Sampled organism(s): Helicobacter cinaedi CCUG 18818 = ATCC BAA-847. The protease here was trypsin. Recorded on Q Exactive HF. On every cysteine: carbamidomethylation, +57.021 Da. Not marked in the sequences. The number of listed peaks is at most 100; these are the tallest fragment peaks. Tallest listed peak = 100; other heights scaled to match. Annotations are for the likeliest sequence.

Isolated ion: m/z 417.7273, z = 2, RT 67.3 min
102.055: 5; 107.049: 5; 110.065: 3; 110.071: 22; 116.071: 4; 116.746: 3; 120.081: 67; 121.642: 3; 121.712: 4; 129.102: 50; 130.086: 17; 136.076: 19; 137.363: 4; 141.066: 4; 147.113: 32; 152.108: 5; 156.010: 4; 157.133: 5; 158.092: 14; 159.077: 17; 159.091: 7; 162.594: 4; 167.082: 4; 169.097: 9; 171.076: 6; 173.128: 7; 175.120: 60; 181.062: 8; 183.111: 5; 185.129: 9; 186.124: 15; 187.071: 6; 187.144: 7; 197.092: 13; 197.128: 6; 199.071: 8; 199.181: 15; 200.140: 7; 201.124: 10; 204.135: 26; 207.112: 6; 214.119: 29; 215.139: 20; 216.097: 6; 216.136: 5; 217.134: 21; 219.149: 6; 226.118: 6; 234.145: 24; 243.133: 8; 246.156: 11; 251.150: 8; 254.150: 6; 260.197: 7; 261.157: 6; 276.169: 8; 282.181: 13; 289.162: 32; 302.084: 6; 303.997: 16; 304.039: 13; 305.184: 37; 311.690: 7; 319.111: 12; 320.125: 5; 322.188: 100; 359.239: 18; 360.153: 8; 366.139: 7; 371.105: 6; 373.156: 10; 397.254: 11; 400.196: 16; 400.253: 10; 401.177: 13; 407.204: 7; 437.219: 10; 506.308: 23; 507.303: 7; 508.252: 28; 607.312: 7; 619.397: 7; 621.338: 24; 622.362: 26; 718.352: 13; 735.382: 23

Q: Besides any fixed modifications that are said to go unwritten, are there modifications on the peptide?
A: Nope.

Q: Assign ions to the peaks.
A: imm F (120.081), y1-NH3 (158.092), y1 (175.120), a2 (186.124), b2-NH3 (197.092), b2 (214.119), y2 (322.188), y3 (437.219), y4 (508.252), y5 (621.338), y6-NH3 (718.352), y6 (735.382)

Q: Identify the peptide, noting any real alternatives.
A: VNIADFR - 99%

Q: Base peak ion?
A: The signal at m/z 322.188 corresponds to y2, namely the last 2 residues (FR), charge 1+.